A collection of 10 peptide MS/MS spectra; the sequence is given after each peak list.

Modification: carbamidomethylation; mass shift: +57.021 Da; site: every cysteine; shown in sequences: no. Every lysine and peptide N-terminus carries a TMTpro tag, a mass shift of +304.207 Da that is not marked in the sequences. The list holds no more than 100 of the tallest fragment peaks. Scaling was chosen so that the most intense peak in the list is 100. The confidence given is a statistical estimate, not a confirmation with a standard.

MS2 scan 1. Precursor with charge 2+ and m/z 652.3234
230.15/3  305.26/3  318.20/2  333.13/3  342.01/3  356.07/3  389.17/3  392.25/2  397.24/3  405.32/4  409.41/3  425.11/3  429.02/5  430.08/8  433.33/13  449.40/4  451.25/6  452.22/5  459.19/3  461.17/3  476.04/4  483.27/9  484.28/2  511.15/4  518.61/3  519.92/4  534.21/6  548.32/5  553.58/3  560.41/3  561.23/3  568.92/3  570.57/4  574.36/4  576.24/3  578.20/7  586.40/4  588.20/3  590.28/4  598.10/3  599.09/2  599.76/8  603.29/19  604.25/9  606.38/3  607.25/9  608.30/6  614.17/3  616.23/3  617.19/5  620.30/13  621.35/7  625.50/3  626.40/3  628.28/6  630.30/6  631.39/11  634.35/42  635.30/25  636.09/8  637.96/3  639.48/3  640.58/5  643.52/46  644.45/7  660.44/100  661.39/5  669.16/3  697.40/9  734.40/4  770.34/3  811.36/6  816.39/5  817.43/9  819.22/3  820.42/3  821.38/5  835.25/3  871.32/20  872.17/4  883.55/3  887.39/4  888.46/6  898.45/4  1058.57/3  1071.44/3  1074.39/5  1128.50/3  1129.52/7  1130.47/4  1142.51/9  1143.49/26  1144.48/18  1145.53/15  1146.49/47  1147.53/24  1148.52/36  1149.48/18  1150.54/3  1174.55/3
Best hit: QTYNSCAR (prob. 0.90)
Formula: C47[13C]7H87N15[15N]2O18S
Theoretical neutral mass: 1302.6311 Da
Protein match: F-box/WD repeat-containing protein 1A (BTRC, Q9Y297)
Residues: 78-85
Order not fixed by the main ion series: none
Matched peaks: y3-17 (389.17), a1 (405.32), b1 (433.33), b2 (534.21), y5-17 (590.28), y5 (607.25), parent-18^2 (643.52), b3 (697.40), y6 (770.34), b4 (811.36), y7 (871.32), y7 M+1 (872.17), b5 (898.45), b6 (1058.57), b7 (1129.52), b7 M+1 (1130.47)

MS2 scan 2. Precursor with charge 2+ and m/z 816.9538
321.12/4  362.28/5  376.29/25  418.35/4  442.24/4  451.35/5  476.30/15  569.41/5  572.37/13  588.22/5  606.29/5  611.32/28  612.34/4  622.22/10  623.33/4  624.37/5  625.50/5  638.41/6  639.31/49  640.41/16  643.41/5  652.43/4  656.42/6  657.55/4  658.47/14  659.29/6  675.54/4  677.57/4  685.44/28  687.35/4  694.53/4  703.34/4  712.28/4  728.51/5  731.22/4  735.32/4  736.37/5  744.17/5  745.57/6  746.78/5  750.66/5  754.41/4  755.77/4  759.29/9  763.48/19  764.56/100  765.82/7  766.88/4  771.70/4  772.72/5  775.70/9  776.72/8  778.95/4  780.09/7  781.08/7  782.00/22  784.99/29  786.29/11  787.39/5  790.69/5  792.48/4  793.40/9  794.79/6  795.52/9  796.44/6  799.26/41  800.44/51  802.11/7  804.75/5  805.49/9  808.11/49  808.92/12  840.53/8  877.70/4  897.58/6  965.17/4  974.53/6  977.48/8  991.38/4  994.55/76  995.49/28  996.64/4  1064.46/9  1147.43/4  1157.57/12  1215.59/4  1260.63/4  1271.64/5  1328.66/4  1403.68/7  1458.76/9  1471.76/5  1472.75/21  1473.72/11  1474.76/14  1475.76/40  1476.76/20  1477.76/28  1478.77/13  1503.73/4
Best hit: GNYPGPSSPVVVR (prob. 0.99)
Formula: C67[13C]7H118N18[15N]2O21
Theoretical neutral mass: 1631.8956 Da
Protein match: Unconventional myosin-IXa (MYO9A, B2RTY4)
Residues: 2287-2299
Order not fixed by the main ion series: P6-S7, P9-V10
Matched peaks: b1 (362.28), b2 (476.30), y5 (569.41), a3 (611.32), b3-17 (622.22), b3-17 M+1 (623.33), y6-18 (638.41), b3 (639.31), b3 M+1 (640.41), y6 (656.42), b4 (736.37), b5 (793.40), parent-18^2 (808.11), y8 (840.53), y9 (897.58), b7 (977.48), y10 (994.55), y10 M+1 (995.49), b8 (1064.46), y11 (1157.57), b10 (1260.63), y12 (1271.64), b12 (1458.76)

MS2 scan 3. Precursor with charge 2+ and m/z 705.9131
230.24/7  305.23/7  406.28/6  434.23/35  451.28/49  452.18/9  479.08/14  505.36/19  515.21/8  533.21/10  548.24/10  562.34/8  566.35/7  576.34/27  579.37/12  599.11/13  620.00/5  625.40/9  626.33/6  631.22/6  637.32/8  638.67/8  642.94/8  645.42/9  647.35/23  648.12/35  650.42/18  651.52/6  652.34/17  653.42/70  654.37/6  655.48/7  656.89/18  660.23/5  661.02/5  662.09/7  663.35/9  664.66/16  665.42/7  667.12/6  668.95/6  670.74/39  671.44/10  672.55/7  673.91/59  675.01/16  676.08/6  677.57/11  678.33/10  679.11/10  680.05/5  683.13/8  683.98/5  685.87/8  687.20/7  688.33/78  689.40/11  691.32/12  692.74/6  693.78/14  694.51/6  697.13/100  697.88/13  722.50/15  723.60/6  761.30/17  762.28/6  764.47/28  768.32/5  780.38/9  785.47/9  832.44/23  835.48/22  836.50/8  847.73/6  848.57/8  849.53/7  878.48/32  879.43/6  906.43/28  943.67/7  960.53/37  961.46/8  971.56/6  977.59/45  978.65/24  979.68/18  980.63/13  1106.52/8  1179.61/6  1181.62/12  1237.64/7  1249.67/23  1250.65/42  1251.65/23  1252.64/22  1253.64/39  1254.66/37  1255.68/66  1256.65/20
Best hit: EAAANAQK (prob. 0.99)
Formula: C48[13C]14H105N13[15N]4O19
Theoretical neutral mass: 1409.8124 Da
Protein match: Cysteine-rich secretory protein 3 (CRISP3, P54108)
Residues: 68-75
Order not fixed by the main ion series: none
Matched peaks: a1 (406.28), b1 (434.23), y1 (451.28), y1 M+1 (452.18), b2 (505.36), a3 (548.24), y2-17 (562.34), b3 (576.34), y2 (579.37), b4 (647.35), y3 (650.42), y3 M+1 (651.52), parent-18^2 (697.13), b5 (761.30), b5 M+1 (762.28), y4 (764.47), b6 (832.44), y5 (835.48), y5 M+1 (836.50), y6 (906.43), b7 (960.53), b7 M+1 (961.46), y7 (977.59), y7 M+1 (978.65)

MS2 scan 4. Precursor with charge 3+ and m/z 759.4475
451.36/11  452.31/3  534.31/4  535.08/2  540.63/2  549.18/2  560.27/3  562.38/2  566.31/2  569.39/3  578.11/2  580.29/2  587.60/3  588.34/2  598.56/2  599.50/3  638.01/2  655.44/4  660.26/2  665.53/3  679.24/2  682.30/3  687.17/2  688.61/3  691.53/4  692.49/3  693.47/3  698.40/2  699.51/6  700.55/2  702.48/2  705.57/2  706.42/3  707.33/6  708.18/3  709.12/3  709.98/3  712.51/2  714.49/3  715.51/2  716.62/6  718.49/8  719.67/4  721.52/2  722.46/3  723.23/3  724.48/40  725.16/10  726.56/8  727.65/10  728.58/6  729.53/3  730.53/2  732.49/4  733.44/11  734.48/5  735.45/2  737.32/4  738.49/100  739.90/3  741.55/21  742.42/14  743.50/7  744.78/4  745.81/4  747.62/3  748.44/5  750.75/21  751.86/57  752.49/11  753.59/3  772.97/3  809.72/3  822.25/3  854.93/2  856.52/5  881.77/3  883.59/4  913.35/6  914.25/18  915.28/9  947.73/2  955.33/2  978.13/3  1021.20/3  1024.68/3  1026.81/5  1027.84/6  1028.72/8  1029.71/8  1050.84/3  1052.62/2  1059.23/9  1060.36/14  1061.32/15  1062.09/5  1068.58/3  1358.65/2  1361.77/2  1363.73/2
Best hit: M(+15.99)ICQQVEAIKK (prob. 0.90)
Formula: C81[13C]21H177N19[15N]6O27S2
Theoretical neutral mass: 2275.3214 Da
Order not fixed by the main ion series: M1-C3, Q4-I9
Matched peaks: y1 (451.36), b3 (725.16), y2 (883.59)

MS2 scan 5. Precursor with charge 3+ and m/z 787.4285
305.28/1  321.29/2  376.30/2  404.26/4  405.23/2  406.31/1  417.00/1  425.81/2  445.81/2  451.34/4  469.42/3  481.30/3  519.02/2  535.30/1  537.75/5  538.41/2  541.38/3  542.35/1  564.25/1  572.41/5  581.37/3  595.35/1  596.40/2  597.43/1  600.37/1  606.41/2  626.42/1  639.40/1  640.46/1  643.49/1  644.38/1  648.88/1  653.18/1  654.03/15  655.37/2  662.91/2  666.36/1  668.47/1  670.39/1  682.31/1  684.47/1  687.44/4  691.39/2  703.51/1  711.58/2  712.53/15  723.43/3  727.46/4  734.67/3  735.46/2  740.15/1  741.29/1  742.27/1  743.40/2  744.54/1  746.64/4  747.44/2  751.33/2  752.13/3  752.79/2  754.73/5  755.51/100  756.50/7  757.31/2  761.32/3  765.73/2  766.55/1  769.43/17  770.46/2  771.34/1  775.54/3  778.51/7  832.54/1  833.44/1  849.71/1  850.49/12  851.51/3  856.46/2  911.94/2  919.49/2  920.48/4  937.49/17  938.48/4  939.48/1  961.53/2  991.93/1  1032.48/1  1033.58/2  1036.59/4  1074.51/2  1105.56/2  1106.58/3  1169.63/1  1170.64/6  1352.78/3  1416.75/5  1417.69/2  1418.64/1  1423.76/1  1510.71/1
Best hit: SQANGAGALSYVSPNTSK (prob. 0.99)
Formula: C89[13C]14H168N24[15N]4O34
Theoretical neutral mass: 2359.2629 Da
Protein match: Poly(A)-specific ribonuclease PARN (PARN, O95453)
Residues: 151-168
Order not fixed by the main ion series: S1-L9, P14-T16
Matched peaks: y5^2 (425.81), y1 (451.34), y6^2 (469.42), b9^2 (537.75), y2 (538.41), b10-18^2 (572.41), b10^2 (581.37), b11-18^2 (654.03), b11^2 (662.91), b4-18 (687.44), b12^2 (712.53), y12-18^2 or b13^2 (755.51), y5 (850.49), y5 M+1 (851.51), y6-18 (919.49), y6-17 (920.48), y6 (937.49), y6 M+1 (938.48), y7 (1036.59), b9 (1074.51)

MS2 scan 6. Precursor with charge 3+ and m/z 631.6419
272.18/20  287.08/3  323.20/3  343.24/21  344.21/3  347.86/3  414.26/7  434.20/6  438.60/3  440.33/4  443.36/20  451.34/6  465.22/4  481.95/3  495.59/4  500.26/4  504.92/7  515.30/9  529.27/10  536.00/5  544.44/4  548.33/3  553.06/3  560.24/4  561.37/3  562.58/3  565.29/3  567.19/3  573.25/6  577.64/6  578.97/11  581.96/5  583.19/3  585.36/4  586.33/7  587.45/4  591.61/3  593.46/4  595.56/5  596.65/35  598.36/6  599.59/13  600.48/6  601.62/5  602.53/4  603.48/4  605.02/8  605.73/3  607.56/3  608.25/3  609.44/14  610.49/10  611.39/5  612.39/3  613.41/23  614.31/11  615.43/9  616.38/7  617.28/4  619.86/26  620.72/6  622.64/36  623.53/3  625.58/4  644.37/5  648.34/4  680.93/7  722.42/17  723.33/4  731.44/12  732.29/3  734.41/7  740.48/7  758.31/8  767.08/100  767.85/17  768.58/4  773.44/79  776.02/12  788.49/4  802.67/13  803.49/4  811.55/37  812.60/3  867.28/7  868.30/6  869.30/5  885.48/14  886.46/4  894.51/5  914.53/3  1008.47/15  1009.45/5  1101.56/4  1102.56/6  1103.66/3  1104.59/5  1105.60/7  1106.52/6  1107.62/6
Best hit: CSGIGDNPGSETAAPR (prob. 0.99)
Formula: C70[13C]7H126N22[15N]2O29S
Theoretical neutral mass: 1891.9019 Da
Protein match: Lipopolysaccharide-responsive and beige-like anchor protein (LRBA, P50851)
Residues: 2675-2690
Order not fixed by the main ion series: S2-G3, G5-D6, P15-R16
Matched peaks: y2 (272.18), y3 (343.24), y4 (414.26), y9^2 (443.36), b1 (465.22), y10^2 (500.26), y5 (515.30), y12^2 (586.33), b3 (609.44), y6 (644.37), b4 (722.42), b4 M+1 (723.33), y7 (731.44), y7 M+1 (732.29), b13-18^2 (767.08), b13^2 (776.02), y8 (788.49), b14-18^2 (802.67), b14^2 (811.55), y9 (885.48), y9 M+1 (886.46), b6 (894.51), b7 (1008.47), b7 M+1 (1009.45), b8 (1105.60), b8 M+1 (1106.52)

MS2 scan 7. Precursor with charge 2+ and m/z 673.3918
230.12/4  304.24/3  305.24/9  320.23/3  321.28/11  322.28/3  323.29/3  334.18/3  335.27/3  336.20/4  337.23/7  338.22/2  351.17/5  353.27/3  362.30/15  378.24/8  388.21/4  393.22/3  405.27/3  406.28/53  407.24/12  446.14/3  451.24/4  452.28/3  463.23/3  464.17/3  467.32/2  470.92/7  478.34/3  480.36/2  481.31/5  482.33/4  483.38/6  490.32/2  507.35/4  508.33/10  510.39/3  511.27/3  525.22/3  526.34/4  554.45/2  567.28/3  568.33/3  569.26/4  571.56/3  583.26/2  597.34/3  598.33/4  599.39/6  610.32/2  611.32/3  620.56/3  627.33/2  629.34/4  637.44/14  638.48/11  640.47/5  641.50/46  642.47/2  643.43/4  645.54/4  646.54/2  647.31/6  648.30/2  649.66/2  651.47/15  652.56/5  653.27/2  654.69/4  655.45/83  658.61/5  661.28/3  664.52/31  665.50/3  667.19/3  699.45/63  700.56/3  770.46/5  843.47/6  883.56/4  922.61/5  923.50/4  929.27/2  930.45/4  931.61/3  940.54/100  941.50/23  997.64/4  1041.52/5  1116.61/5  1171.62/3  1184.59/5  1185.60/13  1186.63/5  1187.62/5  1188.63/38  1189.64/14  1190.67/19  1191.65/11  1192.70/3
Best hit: TPPVALNSSR (prob. 0.99)
Formula: C52[13C]7H101N15[15N]2O18
Theoretical neutral mass: 1344.7686 Da
Protein match: Serine/arginine repetitive matrix protein 2 (SRRM2, Q9UQ35)
Residues: 2104-2113
Order not fixed by the main ion series: P3-V4
Matched peaks: a1 (378.24), b1 (406.28), b1 M+1 (407.24), y4 (463.23), y6-18 (629.34), y6 (647.31), y6 M+1 (648.30), parent-18^2 (664.52), b4 (699.45), b4 M+1 (700.56), b5 (770.46), y8 (843.47), b6 (883.56), y9-18 (922.61), y9 (940.54), y9 M+1 (941.50), b7 (997.64), b9 (1171.62)

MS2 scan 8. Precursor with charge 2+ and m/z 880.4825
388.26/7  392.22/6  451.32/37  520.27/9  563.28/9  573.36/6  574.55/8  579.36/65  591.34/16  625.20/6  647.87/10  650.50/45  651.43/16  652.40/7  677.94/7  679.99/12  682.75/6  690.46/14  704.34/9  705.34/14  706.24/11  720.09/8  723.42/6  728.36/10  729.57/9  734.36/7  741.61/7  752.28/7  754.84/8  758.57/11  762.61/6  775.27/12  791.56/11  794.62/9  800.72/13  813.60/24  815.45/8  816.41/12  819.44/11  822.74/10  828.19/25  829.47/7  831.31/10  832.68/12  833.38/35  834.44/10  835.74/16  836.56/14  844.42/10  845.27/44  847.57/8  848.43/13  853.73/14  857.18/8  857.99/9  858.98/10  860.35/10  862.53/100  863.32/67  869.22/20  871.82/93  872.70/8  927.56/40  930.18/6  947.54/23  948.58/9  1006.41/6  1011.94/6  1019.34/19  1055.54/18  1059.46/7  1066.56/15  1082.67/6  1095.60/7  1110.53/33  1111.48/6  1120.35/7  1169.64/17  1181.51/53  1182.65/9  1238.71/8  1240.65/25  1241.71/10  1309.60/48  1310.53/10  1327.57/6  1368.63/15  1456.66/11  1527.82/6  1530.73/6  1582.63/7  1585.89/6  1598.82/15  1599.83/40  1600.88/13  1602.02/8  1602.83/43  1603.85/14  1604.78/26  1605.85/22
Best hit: SQANQNYAGAK (prob. 0.99)
Formula: C63[13C]14H124N18[15N]4O24
Theoretical neutral mass: 1758.9510 Da
Protein match: Proline-rich nuclear receptor coactivator 2 (PNRC2, Q9NPJ4)
Residues: 87-97
Order not fixed by the main ion series: none
Matched peaks: b1 (392.22), y1 (451.32), b2 (520.27), a3 (563.28), b3-18 (573.36), y3 (579.36), b3 (591.34), y4 (650.50), y4 M+1 (651.43), b4 (705.34), y5 (813.60), b5-18 (815.45), b5-17 (816.41), b5 (833.38), b5 M+1 (834.44), parent-18^2 (871.82), y6 (927.56), b6 (947.54), b6 M+1 (948.58), y7 (1055.54), b7 (1110.53), b7 M+1 (1111.48), y8 (1169.64), b8 (1181.51), b8 M+1 (1182.65), b9 (1238.71), y9 (1240.65), y9 M+1 (1241.71), b10 (1309.60), b10 M+1 (1310.53), y10 (1368.63)

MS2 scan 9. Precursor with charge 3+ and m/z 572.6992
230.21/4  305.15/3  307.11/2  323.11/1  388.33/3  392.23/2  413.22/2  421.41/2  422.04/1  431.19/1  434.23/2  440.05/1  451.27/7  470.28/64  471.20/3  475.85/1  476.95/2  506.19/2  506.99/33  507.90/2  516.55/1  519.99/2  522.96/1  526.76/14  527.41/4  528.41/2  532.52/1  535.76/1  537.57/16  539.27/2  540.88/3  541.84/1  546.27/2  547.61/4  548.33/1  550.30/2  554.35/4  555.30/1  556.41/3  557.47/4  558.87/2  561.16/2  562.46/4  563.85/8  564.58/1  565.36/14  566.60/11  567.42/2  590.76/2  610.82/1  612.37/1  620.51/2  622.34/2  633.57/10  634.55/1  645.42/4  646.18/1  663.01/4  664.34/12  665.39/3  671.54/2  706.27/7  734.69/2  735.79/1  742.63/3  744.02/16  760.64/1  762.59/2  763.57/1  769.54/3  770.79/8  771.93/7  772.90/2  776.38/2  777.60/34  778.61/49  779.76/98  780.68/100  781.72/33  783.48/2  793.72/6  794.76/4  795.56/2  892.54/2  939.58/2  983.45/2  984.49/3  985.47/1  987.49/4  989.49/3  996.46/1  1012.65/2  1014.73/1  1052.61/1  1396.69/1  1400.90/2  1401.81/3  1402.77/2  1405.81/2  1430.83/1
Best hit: SKDIVNK (prob. 0.99)
Formula: C58[13C]21H137N13[15N]6O21
Theoretical neutral mass: 1715.0763 Da
Protein match: Kinesin-like protein KIF11 (KIF11, P52732)
Residues: 758-764
Order not fixed by the main ion series: K2-D3
Matched peaks: y1-17 (434.23), y1 (451.27), b3^2 (470.28), b4^2 (526.76), y2 (565.36), b6^2 (633.57), y6^2 (663.01), y3 (664.34), y3 M+1 (665.39), y4 (777.60), b3 (939.58)

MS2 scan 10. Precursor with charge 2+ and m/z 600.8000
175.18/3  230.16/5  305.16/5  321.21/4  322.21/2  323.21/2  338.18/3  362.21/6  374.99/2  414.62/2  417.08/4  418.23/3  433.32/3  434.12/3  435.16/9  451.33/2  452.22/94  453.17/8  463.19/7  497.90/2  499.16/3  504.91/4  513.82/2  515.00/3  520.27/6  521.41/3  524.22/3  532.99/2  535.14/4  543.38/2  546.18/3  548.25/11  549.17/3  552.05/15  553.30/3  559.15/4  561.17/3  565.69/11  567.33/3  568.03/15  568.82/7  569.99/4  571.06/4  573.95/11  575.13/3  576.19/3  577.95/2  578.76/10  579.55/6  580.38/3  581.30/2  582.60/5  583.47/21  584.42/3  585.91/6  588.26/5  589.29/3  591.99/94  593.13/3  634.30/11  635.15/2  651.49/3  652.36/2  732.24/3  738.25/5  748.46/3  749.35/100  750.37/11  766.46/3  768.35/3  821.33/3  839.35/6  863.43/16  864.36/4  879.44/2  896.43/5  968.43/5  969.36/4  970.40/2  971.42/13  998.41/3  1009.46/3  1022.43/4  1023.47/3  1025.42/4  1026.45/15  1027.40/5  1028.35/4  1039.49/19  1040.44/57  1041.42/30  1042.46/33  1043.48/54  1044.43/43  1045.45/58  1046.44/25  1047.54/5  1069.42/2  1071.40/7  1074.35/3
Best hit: GTGNDNYR (prob. 0.99)
Formula: C43[13C]7H78N14[15N]2O18
Theoretical neutral mass: 1199.5856 Da
Protein match: NEDD8 ultimate buster 1 (NUB1, Q9Y5A7)
Residues: 71-78
Order not fixed by the main ion series: none
Matched peaks: y1 (175.18), y2 (338.18), b1 (362.21), y3-17 or a2 (435.16), y3 (452.22), y3 M+1 (453.17), b2 (463.19), b3 (520.27), b3 M+1 (521.41), y4 (567.33), parent-18^2 (591.99), b4 (634.30), b4 M+1 (635.15), y6 (738.25), b5 (749.35), b5 M+1 (750.37), y7-18 (821.33), y7 (839.35), b6 (863.43), b6 M+1 (864.36), b7-17 (1009.46), b7 (1026.45), b7 M+1 (1027.40)

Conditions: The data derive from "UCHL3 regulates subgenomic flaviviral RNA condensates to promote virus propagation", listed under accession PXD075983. Source organism: Homo sapiens. The study asks which host proteins associate with Zika virus subgenomic flaviviral RNA (sfRNA) during infection. HEK293 cells expressing a BoxB-tagged sfRNA or a control RNA motif together with the BASU biotin ligase were infected with Zika virus or mock-infected, and biotinylated proteins were captured on streptavidin and quantified by isobaric-labelled LC-MS/MS. Experimental condition: strain: HEK293; material: streptavidin pulldown of cell lysate; extract: biotinylated proteins (BASU proximity labelling, streptavidin enrichment); mixed conditions: ZIKV sfRNA-BoxB or control RNA motif, Zika virus or mock infection. Proteins were cut into peptides with trypsin. Fragment spectra were generated by CID and measured on Q Exactive HF. The fragment scans are low resolution (about ±0.5 m/z).